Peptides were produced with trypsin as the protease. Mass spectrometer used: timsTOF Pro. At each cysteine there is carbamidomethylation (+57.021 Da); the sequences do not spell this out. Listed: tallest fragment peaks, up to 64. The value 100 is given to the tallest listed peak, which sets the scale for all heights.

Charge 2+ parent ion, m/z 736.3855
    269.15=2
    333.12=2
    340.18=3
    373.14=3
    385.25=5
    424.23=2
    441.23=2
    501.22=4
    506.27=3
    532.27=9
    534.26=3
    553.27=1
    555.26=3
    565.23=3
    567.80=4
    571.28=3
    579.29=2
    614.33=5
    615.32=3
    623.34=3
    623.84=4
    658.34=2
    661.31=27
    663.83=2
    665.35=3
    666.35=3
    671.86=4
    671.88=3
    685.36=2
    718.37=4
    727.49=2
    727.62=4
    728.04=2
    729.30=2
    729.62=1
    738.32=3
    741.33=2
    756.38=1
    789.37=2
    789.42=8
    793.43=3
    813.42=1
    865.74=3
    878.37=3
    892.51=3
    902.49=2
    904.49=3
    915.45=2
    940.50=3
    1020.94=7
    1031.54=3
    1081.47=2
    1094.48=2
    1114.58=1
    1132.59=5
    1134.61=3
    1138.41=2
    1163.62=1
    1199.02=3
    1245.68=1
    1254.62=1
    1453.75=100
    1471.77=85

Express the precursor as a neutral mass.
1470.756 Da, obtained as 2 × (m/z − 1.00728).

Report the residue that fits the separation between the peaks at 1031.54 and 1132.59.
The separation is 101.05, consistent with threonine (T) at residue mass 101.05.

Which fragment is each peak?
532.27 is y5, 661.31 is y6 +E, 789.42 is y7 +K, 902.49 is y8 +I, 1031.54 is y9 +E, 1132.59 is y10 +T, 1245.68 is y11 +I, 623.34 is y11++, 671.86 is y12++ +P, 340.18 is b3 +EPI, 441.23 is b4 +T, 940.50 is b8, 1254.62 is b11 +ENA, 1114.58 is y10-H2O, 614.33 is y11-H2O++, 665.35 is b6-H2O, 793.43 is b7-H2O, 1471.77 is p, 623.84 is y11++ M+1

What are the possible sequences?
1. EPITEIKEENAAK (0.99)

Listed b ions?
b3, b4, b8 and b11.

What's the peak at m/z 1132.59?
At m/z 1132.59 the ion is y10, which denotes the last 10 residues (TEIKEENAAK), charge 1+.

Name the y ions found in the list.
y5, y6, y7, y8, y9, y10, y11 and y12.

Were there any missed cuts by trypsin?
n = 1; after K7.